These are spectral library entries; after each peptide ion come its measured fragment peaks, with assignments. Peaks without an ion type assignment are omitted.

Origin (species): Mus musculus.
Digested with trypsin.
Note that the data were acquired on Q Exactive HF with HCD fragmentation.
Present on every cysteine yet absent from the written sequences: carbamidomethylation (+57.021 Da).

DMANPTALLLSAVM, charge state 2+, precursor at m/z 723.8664
[141.065,54] [int SA-H2O]; [143.117,147] [int AV-CO]; [150.058,506] [y1]; [159.076,119] [int SA]; [171.112,136] [int AV]; [181.096,63] [int PT-H2O]; [183.112,176] [int LS-H2O]; [185.127,87] [int AL]; [186.086,103] [int AN]; [199.106,51] [int PT];
[199.179,54] [int LL-CO]; [201.123,63] [int LS]; [219.079,999] [a2]; [227.174,102] [int LL]; [247.074,857] [b2]; [249.126,420] [y2]; [252.133,94] [int PTA-H2O]; [254.149,136] [int LSA-H2O]; [258.144,161] [int SAV]; [270.144,130] [int PTA];
[272.160,72] [int LSA]; [298.211,113] [int ALL]; [318.111,370] [b3]; [371.227,80] [int LSAV]; [383.227,244] [int PTAL]; [432.153,175] [b4]; [496.310,231] [int PTALL]; [609.394,152] [int PTALLL]; [684.259,81] [b7-NH3]; [701.286,164] [b7];
[796.366,82] [b8-H2O]; [797.346,124] [b8-NH3]; [814.371,457] [b8]; [909.454,85] [b9-H2O]; [910.426,142] [b9-NH3]; [927.455,352] [b9]
ID confidence: confident, 99%

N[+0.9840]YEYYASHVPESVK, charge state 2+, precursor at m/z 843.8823
[129.102,878] [y1-H2O]; [130.086,454] [y1-NH3]; [136.075,999] [immonium Y]; [147.112,919] [y1]; [251.101,723] [a2]; [279.095,493] [b2]; [333.213,142] [y3]; [408.138,394] [b3]; [559.306,920] [y5]; [882.460,120] [y8];
[953.505,251] [y9]; [1116.557,226] [y10]
ID confidence: confident, 98%

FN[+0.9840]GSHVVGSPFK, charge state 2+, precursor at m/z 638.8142
[120.080,999] [immonium F]; [129.102,687] [y1-H2O]; [130.086,519] [y1-NH3]; [147.112,715] [y1]; [209.140,47] [int HV-CO]; [217.133,287] [int PF-CO]; [225.097,55] [int SH]; [237.133,57] [int HV]; [245.127,77] [int PF]; [282.118,152] [int GSH];
[294.179,263] [y2]; [324.166,66] [int SHV]; [373.221,49] [y3-H2O]; [381.187,135] [int GSHV]; [391.231,645] [y3]; [397.145,138] [int N[+0.9840]GSH]; [435.742,66] [y8++]; [478.264,52] [y4]; [507.773,78] [y10++]; [516.218,66] [a5];
[526.201,72] [b5-H2O]; [535.286,436] [y5]; [544.213,184] [b5]; [556.279,60] [y11-H2O++]; [565.285,323] [y11++]; [615.286,188] [a6]; [625.270,72] [b6-H2O]; [629.814,51] [prec-H2O++]; [634.354,552] [y6]; [643.278,313] [b6];
[733.421,384] [y7]; [742.346,137] [b7]; [799.364,56] [b8]; [868.389,266] [b9-H2O]; [870.479,166] [y8]; [886.401,231] [b9]; [957.511,51] [y9]; [983.453,44] [b10]; [1014.526,71] [y10]; [1129.569,62] [y11]
ID confidence: confident, 99%

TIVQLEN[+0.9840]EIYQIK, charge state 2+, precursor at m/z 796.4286
[129.102,126] [y1-H2O]; [130.086,86] [y1-NH3]; [136.075,178] [immonium Y]; [147.112,139] [y1]; [187.143,999] [a2]; [197.128,104] [b2-H2O]; [214.154,57] [int QL-CO]; [215.138,724] [b2]; [217.080,31] [int EN[+0.9840]-CO]; [225.122,68] [int LE-H2O];
[228.133,351] [int VQ]; [242.149,114] [int QL]; [243.132,61] [int LE]; [245.076,33] [int EN[+0.9840]]; [260.196,72] [y2]; [292.128,98] [int YQ]; [314.204,94] [b3]; [341.217,60] [int IVQ]; [370.243,49] [y3-H2O]; [371.188,61] [int QLE];
[371.232,48] [y3-NH3]; [388.252,94] [y3]; [405.211,94] [int IYQ]; [442.263,65] [b4]; [551.318,201] [y4]; [664.400,81] [y5]; [793.442,129] [y6]; [908.466,226] [y7]; [1037.511,198] [y8]; [1150.597,174] [y9];
[1261.617,70] [y10-NH3]; [1377.705,57] [y11]
ID confidence: confident, 99%